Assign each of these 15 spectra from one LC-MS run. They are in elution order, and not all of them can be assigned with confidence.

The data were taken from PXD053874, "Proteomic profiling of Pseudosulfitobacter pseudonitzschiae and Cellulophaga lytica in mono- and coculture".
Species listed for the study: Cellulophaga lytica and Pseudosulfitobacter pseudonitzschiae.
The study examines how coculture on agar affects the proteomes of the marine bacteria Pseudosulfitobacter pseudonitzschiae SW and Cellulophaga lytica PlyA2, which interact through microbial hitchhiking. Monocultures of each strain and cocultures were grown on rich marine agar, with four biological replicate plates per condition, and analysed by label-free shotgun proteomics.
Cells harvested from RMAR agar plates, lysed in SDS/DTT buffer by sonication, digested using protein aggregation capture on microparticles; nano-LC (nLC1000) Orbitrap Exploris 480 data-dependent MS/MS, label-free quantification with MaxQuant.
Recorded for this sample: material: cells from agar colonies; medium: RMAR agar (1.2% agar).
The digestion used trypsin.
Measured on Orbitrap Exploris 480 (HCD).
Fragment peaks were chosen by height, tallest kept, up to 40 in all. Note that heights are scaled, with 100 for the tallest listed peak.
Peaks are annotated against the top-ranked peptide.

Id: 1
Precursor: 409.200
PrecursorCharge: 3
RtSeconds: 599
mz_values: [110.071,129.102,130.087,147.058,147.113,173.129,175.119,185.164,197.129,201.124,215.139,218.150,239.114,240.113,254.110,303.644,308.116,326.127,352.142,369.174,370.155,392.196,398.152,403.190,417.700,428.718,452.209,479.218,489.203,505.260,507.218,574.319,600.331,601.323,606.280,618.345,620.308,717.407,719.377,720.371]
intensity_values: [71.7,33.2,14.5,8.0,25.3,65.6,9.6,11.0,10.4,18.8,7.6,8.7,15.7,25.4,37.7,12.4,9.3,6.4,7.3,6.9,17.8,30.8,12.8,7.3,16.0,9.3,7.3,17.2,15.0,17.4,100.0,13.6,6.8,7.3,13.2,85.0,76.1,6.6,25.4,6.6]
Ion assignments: 147.113: y1 +K | 218.150: y2 +A | 392.196: y3 +C[+71.0371] | 620.308: y5 +ID | 428.718: y7^2 +HV | 239.114: b2 +HT | 370.155: b3 +M | 507.218: b4 +H | 254.110: b4^2 | 606.280: b5 +V | 303.644: b5^2 | 417.700: b7^2 +ID | 129.102: y1-H2O | 130.087: y1-NH3 | 201.124: y2-NH3 | 352.142: b3-H2O | 489.203: b4-H2O | 479.218: a4 | 110.071: immonium H
Interpretation: HTMHVIDC[+71.0371]AK
ID confidence: 0.90
Source protein: Probable transaldolase (tal, F0R9Y7) | Location: 171-180

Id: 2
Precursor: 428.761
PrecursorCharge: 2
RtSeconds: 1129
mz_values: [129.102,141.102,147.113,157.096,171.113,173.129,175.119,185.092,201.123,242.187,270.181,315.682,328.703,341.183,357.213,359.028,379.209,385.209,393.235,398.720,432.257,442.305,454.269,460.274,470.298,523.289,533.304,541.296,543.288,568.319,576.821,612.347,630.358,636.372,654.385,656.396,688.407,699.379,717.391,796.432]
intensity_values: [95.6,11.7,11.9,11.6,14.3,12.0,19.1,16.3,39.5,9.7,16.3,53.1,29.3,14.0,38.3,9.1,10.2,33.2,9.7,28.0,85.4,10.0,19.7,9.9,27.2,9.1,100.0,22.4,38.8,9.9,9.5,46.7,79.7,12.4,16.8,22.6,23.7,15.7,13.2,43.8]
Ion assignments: 147.113: y1 +K | 460.274: y4 +AIE | 656.396: y6 +PV | 328.703: y6^2 | 201.123: b2 +LS | 129.102: y1-H2O | 173.129: a2 | 270.181: a3
Interpretation: LSPVAIEK
ID confidence: 0.90
Formula: C39H69N9O12 | Backbone bonds with an ion: 3 of 7 | Source protein: Uncharacterized protein (Celly_3203, F0REK5) | Location: 130-137
Likely co-fragmented peptide: IKDIPSPTGSIR, charge 3, m/z 428.58; its peaks: 175.119: y1 | 242.187: b2 | 357.213: b3 | 432.257: y4 | 470.298: b4 | 533.304: y5 | 630.358: y6 | 654.385: b6 | 717.391: y7

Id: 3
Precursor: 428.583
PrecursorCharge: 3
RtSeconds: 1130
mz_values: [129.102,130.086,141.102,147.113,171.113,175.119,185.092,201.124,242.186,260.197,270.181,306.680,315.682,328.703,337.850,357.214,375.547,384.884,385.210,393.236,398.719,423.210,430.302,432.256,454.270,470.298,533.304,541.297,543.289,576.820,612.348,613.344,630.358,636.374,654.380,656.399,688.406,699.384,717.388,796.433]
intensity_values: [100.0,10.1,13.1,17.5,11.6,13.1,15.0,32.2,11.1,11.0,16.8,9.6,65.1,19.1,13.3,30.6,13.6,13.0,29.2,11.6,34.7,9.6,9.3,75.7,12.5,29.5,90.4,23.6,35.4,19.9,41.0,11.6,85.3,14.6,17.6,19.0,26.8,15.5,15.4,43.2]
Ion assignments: 175.119: y1 +R | 432.256: y4 +GSI | 533.304: y5 +T | 630.358: y6 +P | 315.682: y6^2 | 717.388: y7 +S | 242.186: b2 +IK | 357.214: b3 +D | 470.298: b4 +I | 654.380: b6 +PS | 612.348: y6-H2O | 306.680: y6-H2O^2 | 699.384: y7-H2O | 796.433: y8-H2O | 398.719: y8-H2O^2 | 576.820: y11-H2O^2 | 636.374: b6-H2O | 185.092: internal PS | 201.124: internal SI | 454.270: internal KDIP
Interpretation: IKDIPSPTGSIR
ID confidence: 0.99
Formula: C56H98N16O18 | Backbone bonds with an ion: 8 of 11 | Source protein: Gliding motility-associated protein GldM (Celly_0757, F0RCB2) | Location: 409-420

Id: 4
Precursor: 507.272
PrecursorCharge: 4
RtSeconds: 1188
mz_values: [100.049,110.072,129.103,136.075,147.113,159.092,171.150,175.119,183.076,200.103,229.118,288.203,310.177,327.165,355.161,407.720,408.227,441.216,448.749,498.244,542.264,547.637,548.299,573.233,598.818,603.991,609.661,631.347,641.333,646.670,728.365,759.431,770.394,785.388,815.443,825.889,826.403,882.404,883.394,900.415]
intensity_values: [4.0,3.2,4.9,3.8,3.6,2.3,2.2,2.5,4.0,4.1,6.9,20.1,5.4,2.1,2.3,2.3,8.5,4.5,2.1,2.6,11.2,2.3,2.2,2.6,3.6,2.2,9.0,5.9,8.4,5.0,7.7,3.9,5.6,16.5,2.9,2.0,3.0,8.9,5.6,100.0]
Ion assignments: 175.119: y1 +R | 288.203: y2 +I | 631.347: y5 +VED | 759.431: y6 +K | 448.749: y7^2 +H | 547.637: y13^3 | 609.661: y14^3 +W | 200.103: b2 +AQ | 183.076: b2-NH3 | 110.072: immonium H | 136.075: immonium Y | 159.092: immonium W
Interpretation: AQWLNRYPTHKVEDIR
ID confidence: 0.90
Formula: C91H140N28O25 | Backbone bonds with an ion: 7 of 15 | Source protein: Hydroxymethylbilane synthase (Celly_1548, F0R9P0) | Location: 130-145

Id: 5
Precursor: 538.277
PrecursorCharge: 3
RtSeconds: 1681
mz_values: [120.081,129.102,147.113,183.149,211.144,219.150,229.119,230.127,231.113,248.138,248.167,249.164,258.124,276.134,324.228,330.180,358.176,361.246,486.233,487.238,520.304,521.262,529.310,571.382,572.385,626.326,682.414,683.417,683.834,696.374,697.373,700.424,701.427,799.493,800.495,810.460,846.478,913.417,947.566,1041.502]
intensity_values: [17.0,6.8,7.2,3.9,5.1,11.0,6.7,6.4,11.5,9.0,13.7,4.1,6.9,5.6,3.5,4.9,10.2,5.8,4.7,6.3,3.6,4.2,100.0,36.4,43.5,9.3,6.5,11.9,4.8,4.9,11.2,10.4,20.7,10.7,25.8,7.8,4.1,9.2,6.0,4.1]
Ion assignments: 913.417: y7 | 1041.502: y8 +K | 521.262: y8^2 | 626.326: y10^2 +PI | 683.834: y11^2 +D | 219.150: a2 | 120.081: immonium F
Interpretation: FVDPIKGQYFENR
ID confidence: 0.90
Formula: C75H109N19O21 | Backbone bonds with an ion: 4 of 12 | Source protein: Aldehyde Dehydrogenase (Celly_1449, F0RIE5) | Location: 21-33
Likely co-fragmented peptide: QFVEPLITK, charge 2, m/z 537.82; its peaks: 147.113: y1 | 276.134: b2 | 361.246: y3 | 571.382: y5 | 700.424: y6 | 799.493: y7

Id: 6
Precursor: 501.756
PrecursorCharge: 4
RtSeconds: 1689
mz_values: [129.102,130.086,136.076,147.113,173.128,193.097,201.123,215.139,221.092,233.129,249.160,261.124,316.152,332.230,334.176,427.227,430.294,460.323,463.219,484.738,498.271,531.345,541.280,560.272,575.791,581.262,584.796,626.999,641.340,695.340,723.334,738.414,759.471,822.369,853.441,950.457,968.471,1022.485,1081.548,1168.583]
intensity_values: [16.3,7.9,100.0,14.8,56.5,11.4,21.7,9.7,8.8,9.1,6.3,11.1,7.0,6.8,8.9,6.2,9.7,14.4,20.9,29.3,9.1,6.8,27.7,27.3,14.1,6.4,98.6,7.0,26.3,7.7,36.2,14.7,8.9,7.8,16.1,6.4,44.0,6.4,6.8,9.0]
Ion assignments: 147.113: y1 +K | 332.230: y3 +GK | 460.323: y4 +K | 738.414: y6 +YD | 853.441: y7 +D | 427.227: y7^2 | 968.471: y8 +D | 484.738: y8^2 | 1081.548: y9 +L | 541.280: y9^2 | 1168.583: y10 +S | 584.796: y10^2 | 641.340: y11^2 +I | 334.176: b3 +IGY | 463.219: b4 +E | 560.272: b5 +P | 723.334: b6 +Y | 129.102: y1-H2O | 130.086: y1-NH3 | 950.457: y8-H2O | 575.791: y10-H2O^2 | 695.340: a6 | 173.128: internal IS-CO | 193.097: internal GY-CO | 201.123: internal IS | 221.092: internal GY | 233.129: internal PY-CO | 261.124: internal PY | 316.152: internal SLD | 136.076: immonium Y
Interpretation: IGYEPYISLDDYDKGKK
ID confidence: 0.99
Formula: C92H138N20O30 | Backbone bonds with an ion: 12 of 16 | Source protein: ATPase, P-type (Transporting), HAD superfamily, subfamily IC (Celly_2047, F0RDV8) | Location: 145-161

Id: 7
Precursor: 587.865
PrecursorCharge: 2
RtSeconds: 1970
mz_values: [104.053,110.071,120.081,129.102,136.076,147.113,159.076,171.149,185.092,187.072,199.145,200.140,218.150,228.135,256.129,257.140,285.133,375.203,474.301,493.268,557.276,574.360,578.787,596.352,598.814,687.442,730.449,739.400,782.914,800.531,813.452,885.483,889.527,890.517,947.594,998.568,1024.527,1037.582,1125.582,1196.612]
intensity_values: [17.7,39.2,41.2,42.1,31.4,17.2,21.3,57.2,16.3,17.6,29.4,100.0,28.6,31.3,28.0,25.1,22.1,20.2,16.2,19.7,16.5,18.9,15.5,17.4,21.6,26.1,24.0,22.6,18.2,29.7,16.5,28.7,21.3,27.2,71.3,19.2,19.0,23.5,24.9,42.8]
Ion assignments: 147.113: y1 +K | 218.150: y2 +A | 574.360: y5 +KLD | 687.442: y6 +I | 800.531: y7 +L | 947.594: y8 +F | 474.301: y8^2 | 228.135: b2 +NI | 375.203: b3 +F | 129.102: y1-H2O | 200.140: a2 | 120.081: immonium F
Interpretation: NIFLIKLDAK
ID confidence: 0.99
Formula: C56H95N13O14 | Backbone bonds with an ion: 6 of 9 | Source protein: Uncharacterized protein (Celly_1607, F0RA87) | Location: 458-467

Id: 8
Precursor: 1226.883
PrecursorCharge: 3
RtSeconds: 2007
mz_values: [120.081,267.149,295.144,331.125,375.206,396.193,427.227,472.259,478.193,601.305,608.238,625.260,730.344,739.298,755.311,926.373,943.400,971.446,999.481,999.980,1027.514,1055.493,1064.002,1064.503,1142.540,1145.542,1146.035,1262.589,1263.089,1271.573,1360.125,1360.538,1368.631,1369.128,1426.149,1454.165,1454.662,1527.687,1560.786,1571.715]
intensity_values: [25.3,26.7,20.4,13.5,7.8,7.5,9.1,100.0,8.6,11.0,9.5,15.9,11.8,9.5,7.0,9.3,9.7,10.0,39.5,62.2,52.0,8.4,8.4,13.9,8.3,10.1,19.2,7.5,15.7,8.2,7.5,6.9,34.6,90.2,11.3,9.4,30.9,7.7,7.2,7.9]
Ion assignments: 375.206: y3 +PMK | 472.259: y4 +P | 601.305: y5 +E | 730.344: y6 +E | 1027.514: y9 +PTV | 1142.540: y10 +D | 1271.573: y11 +E | 999.481: y19^2 | 1064.002: y20^2 +E | 1145.542: y21^2 +Y | 1262.589: y23^2 +AY | 1368.631: y25^2 +PD | 1454.165: y27^2 +GN | 1527.687: y28^2 +F | 295.144: b2 +FF | 396.193: b3 +T | 625.260: b5 +ND | 943.400: b8 +FGN | 1055.493: y20-NH3^2 | 1360.125: y25-NH3^2 | 608.238: b5-NH3 | 755.311: b6-NH3 | 926.373: b8-NH3 | 267.149: a2 | 331.125: internal TND | 478.193: internal FTND | 739.298: internal PDAYYE | 120.081: immonium F | 999.980: y19^2 M+1 | 1064.503: y20^2 M+1 | 1146.035: y21^2 M+1 | 1263.089: y23^2 M+1 | 1369.128: y25^2 M+1 | 1454.662: y27^2 M+1
Interpretation: FFTNDFGNPDAYYEP(+15.99)NSKGGAVEDPTVEEPPMK
ID confidence: 0.99
Formula: C164H232N38O57S | Backbone bonds with an ion: 16 of 32 | Source protein: catalase (Celly_3031, F0RDA6) | Location: 372-404

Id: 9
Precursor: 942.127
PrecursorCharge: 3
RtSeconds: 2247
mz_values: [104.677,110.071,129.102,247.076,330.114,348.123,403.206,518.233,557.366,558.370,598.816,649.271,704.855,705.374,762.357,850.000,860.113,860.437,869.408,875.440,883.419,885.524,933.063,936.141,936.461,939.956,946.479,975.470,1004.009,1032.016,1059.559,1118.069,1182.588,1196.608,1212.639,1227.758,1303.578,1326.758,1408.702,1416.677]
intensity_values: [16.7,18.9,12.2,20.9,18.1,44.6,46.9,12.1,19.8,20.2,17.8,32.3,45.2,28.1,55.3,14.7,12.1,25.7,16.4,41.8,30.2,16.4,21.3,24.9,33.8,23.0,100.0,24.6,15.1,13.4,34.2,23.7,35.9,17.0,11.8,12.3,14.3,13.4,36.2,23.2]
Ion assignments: 403.206: y4 | 518.233: y5 +D | 649.271: y6 +M | 762.357: y7 +I | 875.440: y8 +I | 946.479: y9 +A | 1059.559: y10 +L | 598.816: y11^2 +H | 1408.702: y13 +PD | 704.855: y13^2 | 1004.009: y18^2 | 1118.069: y20^2 +DL | 1182.588: y21^2 +E | 247.076: b2 +MD | 348.123: b3 +T | 1303.578: b11 | 1416.677: b12 +I | 939.956: b16^2 | 975.470: b17^2 +A | 1032.016: b18^2 +I | 330.114: b3-H2O | 936.461: parent-NH3^3 | 110.071: immonium H
Interpretation: MDTIEDLNKENIPDHLAIIMDGNGR
ID confidence: 0.99
Formula: C118H194N34O42S2 | Backbone bonds with an ion: 15 of 24 | Source protein: Isoprenyl transferase (Celly_1945, F0RD66) | Location: 1-25

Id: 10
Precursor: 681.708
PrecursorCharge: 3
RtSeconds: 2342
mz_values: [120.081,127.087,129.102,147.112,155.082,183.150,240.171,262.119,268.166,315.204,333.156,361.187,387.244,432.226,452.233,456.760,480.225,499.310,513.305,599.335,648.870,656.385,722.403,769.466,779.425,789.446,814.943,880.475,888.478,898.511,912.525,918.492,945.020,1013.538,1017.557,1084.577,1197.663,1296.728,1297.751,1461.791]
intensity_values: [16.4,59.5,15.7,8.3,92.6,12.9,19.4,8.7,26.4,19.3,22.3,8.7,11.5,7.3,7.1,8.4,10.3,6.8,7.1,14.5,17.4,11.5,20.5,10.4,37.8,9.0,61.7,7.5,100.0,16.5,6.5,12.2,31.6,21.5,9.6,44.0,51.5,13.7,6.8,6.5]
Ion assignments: 147.112: y1 +K | 315.204: y3 +PA | 656.385: y6 +NRA | 769.466: y7 +I | 898.511: y8 +E | 1013.538: y9 +D | 1084.577: y10 +A | 1197.663: y11 +L | 599.335: y11^2 | 1296.728: y12 +V | 648.870: y12^2 | 722.403: y13^2 +F | 779.425: y14^2 +N | 814.943: y15^2 +A | 888.478: y16^2 +F | 945.020: y17^2 +I | 155.082: b2 +GP | 268.166: b3 +I | 129.102: y1-H2O | 127.087: a2 | 240.171: a3 | 262.119: internal NF | 333.156: internal FAN | 361.187: internal NFV | 432.226: internal ANFV | 480.225: internal FANF | 120.081: immonium F
Interpretation: GPIFANFVLADEINRAPAK
ID confidence: 0.99
Formula: C94H147N25O26 | Backbone bonds with an ion: 14 of 18 | Source protein: ATPase associated with various cellular activities AAA_3 (Celly_1139, F0RFL9) | Location: 111-129

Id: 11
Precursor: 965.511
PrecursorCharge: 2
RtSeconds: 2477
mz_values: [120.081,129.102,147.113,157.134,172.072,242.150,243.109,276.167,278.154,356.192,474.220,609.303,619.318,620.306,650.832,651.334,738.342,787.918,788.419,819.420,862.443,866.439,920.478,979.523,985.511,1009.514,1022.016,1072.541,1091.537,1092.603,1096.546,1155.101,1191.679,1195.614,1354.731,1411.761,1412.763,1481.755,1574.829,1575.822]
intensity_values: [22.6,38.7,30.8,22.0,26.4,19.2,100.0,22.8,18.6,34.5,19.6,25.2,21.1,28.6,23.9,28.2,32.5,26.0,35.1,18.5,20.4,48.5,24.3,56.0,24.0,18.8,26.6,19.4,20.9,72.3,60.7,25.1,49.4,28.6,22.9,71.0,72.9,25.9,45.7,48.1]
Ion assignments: 276.167: y2 +TR | 609.303: y5 +FGE | 738.342: y6 +E | 866.439: y7 +K | 979.523: y8 +L | 1092.603: y9 +I | 1191.679: y10 +V | 1354.731: y11 +Y | 1411.761: y12 +G | 1574.829: y13 +Y | 787.918: y13^2 | 172.072: b2 +GN | 243.109: b3 +A | 356.192: b4 +L | 819.420: b15-NH3^2 | 120.081: immonium F | 788.419: y13^2 M+1 | 1412.763: y12 M+1 | 1575.822: y13 M+1
Interpretation: GNALYGYVILKEFGETR
ID confidence: 0.99
Formula: C89H136N22O26 | Backbone bonds with an ion: 12 of 16 | Source protein: Acetate--CoA ligase (Celly_1908, F0RCN4) | Location: 543-559

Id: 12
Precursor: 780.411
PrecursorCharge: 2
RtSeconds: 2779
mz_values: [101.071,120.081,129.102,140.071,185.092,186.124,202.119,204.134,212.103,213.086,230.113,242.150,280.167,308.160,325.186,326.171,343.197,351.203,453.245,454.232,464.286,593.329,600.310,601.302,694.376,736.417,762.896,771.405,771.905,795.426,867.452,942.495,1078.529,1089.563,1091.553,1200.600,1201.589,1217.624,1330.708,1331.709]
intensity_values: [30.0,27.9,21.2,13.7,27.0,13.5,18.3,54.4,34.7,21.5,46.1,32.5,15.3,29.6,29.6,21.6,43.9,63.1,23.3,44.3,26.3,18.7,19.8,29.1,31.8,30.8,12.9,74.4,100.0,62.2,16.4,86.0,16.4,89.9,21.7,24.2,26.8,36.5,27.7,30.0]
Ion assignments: 204.134: y2 +GK | 351.203: y3 +F | 464.286: y4 +L | 593.329: y5 +E | 694.376: y6 +T | 795.426: y7 +T | 942.495: y8 +F | 1089.563: y9 +F | 1217.624: y10 +Q | 1330.708: y11 +L | 230.113: b2 +QT | 343.197: b3 +L | 129.102: y1-H2O | 186.124: y2-H2O | 1200.600: y10-NH3 | 212.103: b2-H2O | 213.086: b2-NH3 | 325.186: b3-H2O | 326.171: b3-NH3 | 453.245: b4-H2O | 454.232: b4-NH3 | 600.310: b5-H2O | 601.302: b5-NH3 | 1078.529: b9-H2O | 101.071: a1 | 202.119: a2 | 771.405: parent-H2O^2 | 771.905: parent-NH3^2 | 242.150: internal LQ | 120.081: immonium F | 1331.709: y11 M+1
Interpretation: QTLQFFTTELFGK
ID confidence: 0.99
Formula: C74H110N16O21 | Backbone bonds with an ion: 10 of 12 | Source protein: Phenylalanine--tRNA ligase alpha subunit (pheS, F0RFN1) | Location: 233-245

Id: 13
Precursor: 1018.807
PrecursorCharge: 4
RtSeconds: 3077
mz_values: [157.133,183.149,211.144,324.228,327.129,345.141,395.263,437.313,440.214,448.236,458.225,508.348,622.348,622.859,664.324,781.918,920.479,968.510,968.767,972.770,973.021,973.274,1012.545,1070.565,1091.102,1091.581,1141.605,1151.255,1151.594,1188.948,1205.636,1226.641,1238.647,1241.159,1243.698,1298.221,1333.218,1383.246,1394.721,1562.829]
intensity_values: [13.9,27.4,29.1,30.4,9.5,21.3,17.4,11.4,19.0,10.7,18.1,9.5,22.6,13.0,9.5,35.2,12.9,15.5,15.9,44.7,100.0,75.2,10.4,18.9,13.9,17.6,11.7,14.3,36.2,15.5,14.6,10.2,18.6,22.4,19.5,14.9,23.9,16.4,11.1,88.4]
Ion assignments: 664.324: y6 | 920.479: y8 +QK | 1243.698: y11 +PLI | 622.348: y11^2 | 1141.605: y22^2 | 1205.636: y23^2 +Q | 1241.159: y24^2 +A | 1333.218: y26^2 +AL | 1151.255: y33^3 | 1188.948: y34^3 +L | 1226.641: y35^3 +L | 972.770: y37^4 +PI | 395.263: b4 | 508.348: b5 +L | 157.133: a2 | 324.228: internal IPI | 437.313: internal IPIL | 973.021: y37^4 M+1 | 973.274: y37^4 M+2 | 1151.594: y33^3 M+1
Interpretation: AIPILLNEDTDLVALAQTGTGKTAAFGFPLIQKIDSSSR
ID confidence: 0.90
Formula: C182H299N47O58 | Backbone bonds with an ion: 11 of 38 | Source protein: RNA helicase (Celly_0324, F0RHQ0) | Location: 32-70

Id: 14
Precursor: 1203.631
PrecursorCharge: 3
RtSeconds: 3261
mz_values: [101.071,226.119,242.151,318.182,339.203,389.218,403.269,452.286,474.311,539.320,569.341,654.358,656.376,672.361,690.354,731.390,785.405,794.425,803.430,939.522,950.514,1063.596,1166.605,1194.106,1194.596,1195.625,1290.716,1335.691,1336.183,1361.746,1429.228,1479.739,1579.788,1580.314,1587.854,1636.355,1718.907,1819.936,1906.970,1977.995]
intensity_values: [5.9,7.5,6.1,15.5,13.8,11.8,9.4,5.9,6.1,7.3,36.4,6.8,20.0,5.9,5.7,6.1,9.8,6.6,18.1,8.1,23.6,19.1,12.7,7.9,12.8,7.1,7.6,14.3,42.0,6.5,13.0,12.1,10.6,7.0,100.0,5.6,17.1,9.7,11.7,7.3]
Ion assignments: 1194.106: y21^2 | 1335.691: y24^2 +PSV | 339.203: b3 +LPQ | 452.286: b4 +L | 539.320: b5 +S | 939.522: b8 +LTW | 101.071: immonium Q | 1336.183: y24^2 M+1
Interpretation: LPQLSLTWPSVPEFHKDAYALDVLSSYLAYGK
ID confidence: 0.60
Alternatives: something else 0.40

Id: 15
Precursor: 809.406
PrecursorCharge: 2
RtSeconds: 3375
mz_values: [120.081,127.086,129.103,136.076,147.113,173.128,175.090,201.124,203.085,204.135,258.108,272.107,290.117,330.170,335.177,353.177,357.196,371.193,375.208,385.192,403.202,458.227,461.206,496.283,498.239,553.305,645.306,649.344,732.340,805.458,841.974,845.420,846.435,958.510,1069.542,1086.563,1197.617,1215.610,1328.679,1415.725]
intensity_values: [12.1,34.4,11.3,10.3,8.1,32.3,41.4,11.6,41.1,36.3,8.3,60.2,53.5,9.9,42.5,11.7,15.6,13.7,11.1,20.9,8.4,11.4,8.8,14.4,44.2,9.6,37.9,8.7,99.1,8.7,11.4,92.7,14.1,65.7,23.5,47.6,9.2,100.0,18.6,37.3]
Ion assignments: 147.113: y1 +K | 204.135: y2 +G | 335.177: y3 +M | 498.239: y4 +Y | 645.306: y5 +F | 732.340: y6 +S | 845.420: y7 +L | 958.510: y8 +L | 1086.563: y9 +Q | 1215.610: y10 +E | 1415.725: y12 +SI | 203.085: b2 +AM | 290.117: b3 +S | 403.202: b4 +I | 129.103: y1-H2O | 1069.542: y9-NH3 | 272.107: b3-H2O | 385.192: b4-H2O | 175.090: a2 | 375.208: a4 | 173.128: internal SI-CO | 201.124: internal SI | 258.108: internal EQ | 371.193: internal IEQ | 458.227: internal SIEQ | 461.206: internal MSIE | 120.081: immonium F | 136.076: immonium Y
Interpretation: AMSIEQLLSFYMGK
ID confidence: 0.99
Formula: C73H116N16O21S2 | Backbone bonds with an ion: 12 of 13 | Source protein: DNA topoisomerase (ATP-hydrolyzing) (Celly_2985, F0RCS0) | Location: 582-595